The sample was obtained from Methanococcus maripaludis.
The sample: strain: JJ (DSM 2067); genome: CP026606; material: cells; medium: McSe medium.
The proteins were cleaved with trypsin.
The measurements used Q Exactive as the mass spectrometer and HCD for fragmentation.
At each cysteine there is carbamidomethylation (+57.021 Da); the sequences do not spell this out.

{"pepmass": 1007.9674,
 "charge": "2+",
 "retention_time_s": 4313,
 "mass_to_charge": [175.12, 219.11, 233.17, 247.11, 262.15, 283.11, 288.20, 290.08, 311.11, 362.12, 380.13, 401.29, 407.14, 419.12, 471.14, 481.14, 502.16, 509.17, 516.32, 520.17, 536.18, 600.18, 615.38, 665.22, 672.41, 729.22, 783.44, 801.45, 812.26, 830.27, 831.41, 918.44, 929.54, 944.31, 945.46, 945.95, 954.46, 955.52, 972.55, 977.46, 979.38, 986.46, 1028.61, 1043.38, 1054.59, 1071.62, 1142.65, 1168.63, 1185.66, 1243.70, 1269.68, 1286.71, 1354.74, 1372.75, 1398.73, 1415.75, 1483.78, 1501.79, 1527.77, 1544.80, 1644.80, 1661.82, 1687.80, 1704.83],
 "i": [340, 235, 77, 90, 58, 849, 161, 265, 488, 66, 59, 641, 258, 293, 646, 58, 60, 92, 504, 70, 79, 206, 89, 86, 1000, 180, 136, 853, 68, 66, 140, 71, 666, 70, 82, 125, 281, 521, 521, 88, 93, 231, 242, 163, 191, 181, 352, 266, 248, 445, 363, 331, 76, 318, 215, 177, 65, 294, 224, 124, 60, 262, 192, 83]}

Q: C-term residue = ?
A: Arginine, R.

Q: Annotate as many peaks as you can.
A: 175.12 [y1], 247.11 [b2-CH4SO], 283.11 [a2], 288.20 [y2], 290.08 [int. CE], 311.11 [b2], 401.29 [y3], 407.14 [b3-CH4SO], 419.12 [int. CEE], 471.14 [b3], 516.32 [y4], 520.17 [int. CEET], 536.18 [b4-CH4SO], 600.18 [b4], 615.38 [y5], 665.22 [b5-CH4SO], 672.41 [y6], 729.22 [b5], 783.44 [y7-H2O], 801.45 [y7], 812.26 [b6-H2O], 830.27 [b6], 944.31 [b7], 955.52 [y8-NH3], 972.55 [y8], 979.38 [b8-CH4SO], 1043.38 [b8], 1054.59 [y9-NH3], 1071.62 [y9], 1168.63 [y10-NH3], 1185.66 [y10], 1269.68 [y11-NH3], 1286.71 [y11], 1398.73 [y12-NH3], 1415.75 [y12], 1527.77 [y13-NH3], 1544.80 [y13], 1687.80 [y14-NH3], 1704.83 [y14]

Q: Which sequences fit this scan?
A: M[+15.9949]YCEETNVK[+43.0058]EGVDLLR
P(correct): 90%
Also possible: -

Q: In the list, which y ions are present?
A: y1, y2, y3, y4, y5, y6, y7, y8, y9, y10, y11, y12, y13 and y14.

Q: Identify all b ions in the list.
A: b2, b3, b4, b5, b6, b7 and b8.